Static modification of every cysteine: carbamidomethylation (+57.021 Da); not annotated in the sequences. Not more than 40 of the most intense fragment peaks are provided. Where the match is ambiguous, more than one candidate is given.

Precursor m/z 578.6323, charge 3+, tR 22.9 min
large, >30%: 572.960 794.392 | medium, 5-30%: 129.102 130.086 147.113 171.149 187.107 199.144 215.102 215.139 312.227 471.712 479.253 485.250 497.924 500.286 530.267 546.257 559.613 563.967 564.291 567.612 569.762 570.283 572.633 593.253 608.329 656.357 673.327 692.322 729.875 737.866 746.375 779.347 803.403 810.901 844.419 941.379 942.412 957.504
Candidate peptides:
* LEFERQQREELEK, probability 0.99
Elemental formula: C74H120N22O26; Share of listed intensity explained: 54%; Cleavages seen: 8 of 12; Order taken from the database: F3-E4, Q7-E10
Ion assignments: 129.102: y1-18 | 130.086: y1-17 | 147.113: y1 | 215.139: a2 | 497.924: y11^3 | 530.267: y8^2 | 572.633: precursor-18^3 | 572.960: precursor-17^3 | 608.329: y9^2 | 673.327: b10^2 | 729.875: b11^2 | 737.866: y11-17^2 | 746.375: y11^2 | 794.392: b12^2 | 803.403: b6 | 810.901: y12^2

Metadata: Sample conditions: run type: standard. Peptide fragmentation: HCD. The peptides are synthetic standards.